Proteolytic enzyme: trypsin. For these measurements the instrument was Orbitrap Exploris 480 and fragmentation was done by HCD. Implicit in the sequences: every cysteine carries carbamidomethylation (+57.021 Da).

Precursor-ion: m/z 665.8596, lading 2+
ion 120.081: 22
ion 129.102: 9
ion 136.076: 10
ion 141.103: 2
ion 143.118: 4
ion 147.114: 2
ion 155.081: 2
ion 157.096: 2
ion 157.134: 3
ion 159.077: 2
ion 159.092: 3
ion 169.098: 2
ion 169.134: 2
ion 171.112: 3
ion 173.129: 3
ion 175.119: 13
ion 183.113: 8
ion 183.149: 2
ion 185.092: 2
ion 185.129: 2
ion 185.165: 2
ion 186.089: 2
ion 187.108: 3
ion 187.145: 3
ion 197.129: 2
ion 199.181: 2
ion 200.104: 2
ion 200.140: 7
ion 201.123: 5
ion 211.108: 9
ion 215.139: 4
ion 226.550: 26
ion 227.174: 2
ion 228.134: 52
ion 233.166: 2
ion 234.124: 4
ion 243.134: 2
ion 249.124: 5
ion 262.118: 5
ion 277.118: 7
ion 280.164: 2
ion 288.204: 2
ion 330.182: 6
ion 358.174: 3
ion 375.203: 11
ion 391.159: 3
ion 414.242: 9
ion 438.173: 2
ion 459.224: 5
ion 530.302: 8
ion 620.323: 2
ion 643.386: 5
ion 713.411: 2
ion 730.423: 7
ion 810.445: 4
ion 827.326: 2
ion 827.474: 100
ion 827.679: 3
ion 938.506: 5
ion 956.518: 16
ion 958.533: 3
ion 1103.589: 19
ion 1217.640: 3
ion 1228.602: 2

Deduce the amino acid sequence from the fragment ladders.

The neutral mass of the precursor (m/z 665.8596, 2+) is 1329.705 Da.

Series: y; read from: C-terminus; start: water plus a proton (19.018):
y1 175.119: +156.101 = R
y2 288.204: +113.085 = L/I
y 530.302: +242.098 = a mass that would fit N + Q
y 643.386: +113.084 = L/I
y 730.423: +87.037 = S
y 827.474: +97.051 = P
y 956.518: +129.044 = E
y 1103.589: +147.071 = F
y 1217.640: +114.051 = N
MH+ minus the last y ion: 113.07 = L/I

b ladder as read from the N-terminus, with a proton (1.007) as the base:
b2 228.134: +227.127 = a mass that would fit A + R, or L/I + N, or Q + V
b3 375.203: +147.069 = F

Putting the steps together: LNFEPSL[gap 242.098]LR. This is not a full sequence. L = Leu or Ile.

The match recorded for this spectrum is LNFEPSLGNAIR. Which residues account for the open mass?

242.098 Da is GNA, whose residues add up to 242.102.
Whole peptide: calculated 1329.704 Da, measured 1329.705.

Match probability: 0.99
Interpreted peaks: 120.081 [F immonium], 143.118 [internal-LG-CO], 157.096 [internal-PS-CO], 157.134 [internal-AI-CO], 171.112 [internal-LG], 173.129 [internal-SL-CO], 175.119 [y(1)+], 183.113 [internal-SL-H2O], 185.092 [internal-PS], 185.129 [internal-AI], 186.089 [internal-NA], 200.140 [a(2)+], 201.123 [internal-SL], 211.108 [b(2)-NH3+], 228.134 [b(2)+], 234.124 [internal-NF-CO], 249.124 [internal-FE-CO], 262.118 [internal-NF], 277.118 [internal-FE], 288.204 [y(2)+], 358.174 [b(3)-NH3+], 375.203 [b(3)+], 391.159 [internal-NFE], 414.242 [y(8)++], 530.302 [y(5)+], 643.386 [y(6)+], 730.423 [y(7)+], 810.445 [y(8)-NH3+], 827.474 [y(8)+], 938.506 [y(9)-H2O+], 956.518 [y(9)+], 1103.589 [y(10)+], 1217.640 [y(11)+]